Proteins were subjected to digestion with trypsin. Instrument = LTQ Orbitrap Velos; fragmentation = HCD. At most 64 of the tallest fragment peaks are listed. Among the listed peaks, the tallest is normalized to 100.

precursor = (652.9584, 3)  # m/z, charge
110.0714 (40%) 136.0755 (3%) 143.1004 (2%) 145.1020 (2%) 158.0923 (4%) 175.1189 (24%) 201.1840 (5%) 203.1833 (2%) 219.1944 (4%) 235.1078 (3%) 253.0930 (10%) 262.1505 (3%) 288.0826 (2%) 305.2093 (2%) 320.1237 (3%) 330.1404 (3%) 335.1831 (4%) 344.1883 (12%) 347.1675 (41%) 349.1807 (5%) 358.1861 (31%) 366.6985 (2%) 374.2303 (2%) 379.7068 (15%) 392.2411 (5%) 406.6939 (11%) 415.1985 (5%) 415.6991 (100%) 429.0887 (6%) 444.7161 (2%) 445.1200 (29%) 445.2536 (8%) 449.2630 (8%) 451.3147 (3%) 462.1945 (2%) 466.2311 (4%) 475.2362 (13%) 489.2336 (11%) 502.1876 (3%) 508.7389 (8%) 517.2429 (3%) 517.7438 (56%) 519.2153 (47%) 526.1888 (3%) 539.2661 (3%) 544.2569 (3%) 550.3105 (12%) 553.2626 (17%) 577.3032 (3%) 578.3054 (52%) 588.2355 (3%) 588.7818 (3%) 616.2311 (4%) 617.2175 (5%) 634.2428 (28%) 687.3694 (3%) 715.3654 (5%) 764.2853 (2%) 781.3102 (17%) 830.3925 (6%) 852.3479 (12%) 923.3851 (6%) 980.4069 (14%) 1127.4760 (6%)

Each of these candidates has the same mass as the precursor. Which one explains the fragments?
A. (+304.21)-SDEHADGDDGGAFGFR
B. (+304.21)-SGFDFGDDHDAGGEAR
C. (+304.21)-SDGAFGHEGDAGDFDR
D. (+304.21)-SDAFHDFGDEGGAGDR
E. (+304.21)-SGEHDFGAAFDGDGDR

Option E, (+304.21)-SGEHDFGAAFDGDGDR. For the b and y ions, the match counts are 3 for A, 5 for B, 5 for C, 7 for D and 21 for E.

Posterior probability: 99%
Interpreted peaks: 110.0714 imm H, 158.0923 y(1)-NH3, 175.1189 y(1), 253.0930 internal HD, 288.0826 internal DGD, 305.2093 intact tag, 320.1237 internal DFG, 330.1404 y(3)-NH3, 347.1675 y(3), 349.1807 b(4)-H2O++, 358.1861 b(4)++, 392.2411 b(1), 406.6939 b(5)-H2O++, 415.6991 b(5)++, 449.2630 b(2), 462.1945 y(4), 489.2336 b(6)++, 502.1876 y(5)-NH3, 508.7389 b(7)-H2O++, 517.7438 b(7)++, 519.2153 y(5), 544.2569 b(8)-H2O++, 550.3105 a(3), 553.2626 b(8)++, 578.3054 b(3), 588.7818 b(9)++, 616.2311 y(6)-H2O, 617.2175 y(6)-NH3, 634.2428 y(6), 687.3694 a(4), 715.3654 b(4), 764.2853 y(7)-NH3, 781.3102 y(7), 830.3925 b(5), 852.3479 y(8), 923.3851 y(9), 980.4069 y(10), 1127.4760 y(11)